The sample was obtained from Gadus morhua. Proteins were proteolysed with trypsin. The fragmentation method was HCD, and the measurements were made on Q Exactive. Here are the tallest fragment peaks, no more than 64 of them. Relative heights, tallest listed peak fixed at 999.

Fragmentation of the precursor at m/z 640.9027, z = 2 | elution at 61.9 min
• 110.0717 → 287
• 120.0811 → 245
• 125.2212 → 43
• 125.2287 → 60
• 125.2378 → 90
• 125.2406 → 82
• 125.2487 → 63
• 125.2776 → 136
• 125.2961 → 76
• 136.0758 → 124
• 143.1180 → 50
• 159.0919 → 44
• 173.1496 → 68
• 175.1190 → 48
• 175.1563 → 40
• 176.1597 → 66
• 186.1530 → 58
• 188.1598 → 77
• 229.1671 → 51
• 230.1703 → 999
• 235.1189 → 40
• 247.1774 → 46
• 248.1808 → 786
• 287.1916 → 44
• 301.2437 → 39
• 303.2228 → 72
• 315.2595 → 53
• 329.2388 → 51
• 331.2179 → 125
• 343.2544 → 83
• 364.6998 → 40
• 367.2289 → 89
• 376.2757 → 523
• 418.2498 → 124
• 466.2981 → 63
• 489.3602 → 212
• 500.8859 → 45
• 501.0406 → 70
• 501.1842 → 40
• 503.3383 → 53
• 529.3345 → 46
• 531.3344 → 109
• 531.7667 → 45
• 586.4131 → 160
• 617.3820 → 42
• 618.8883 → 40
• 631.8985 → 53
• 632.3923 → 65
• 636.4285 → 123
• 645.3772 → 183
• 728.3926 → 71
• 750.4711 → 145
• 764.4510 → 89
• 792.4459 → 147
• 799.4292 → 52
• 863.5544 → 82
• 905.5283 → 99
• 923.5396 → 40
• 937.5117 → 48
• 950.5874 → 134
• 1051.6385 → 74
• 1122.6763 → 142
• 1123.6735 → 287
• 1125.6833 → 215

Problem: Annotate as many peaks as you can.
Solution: y1 +K(tmt) = 376.2757, y2 +L = 489.3602, y3 +F = 636.4285, y4 +N = 750.4711, y5 +L = 863.5544, y6 +S = 950.5874, b1 +(tmt)-T = 331.2179, b2 +S = 418.2498, b3 +L = 531.3344, b4 +N = 645.3772, b5 +F = 792.4459, b6 +L = 905.5283, y4-17^2 = 367.2289, a1 = 303.2228, a3 = 503.3383, a4 = 617.3820, a5 = 764.4510, precursor-18^2 = 631.8985, precursor-17^2 = 632.3923, imm. F = 120.0811, intact tag = 230.1703

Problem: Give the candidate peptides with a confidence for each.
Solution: (tmt)-TSLNFLK(tmt) [99%]

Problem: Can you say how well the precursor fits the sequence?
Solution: The calculated m/z equals 640.9026; accordingly, the error equals +0.2 ppm.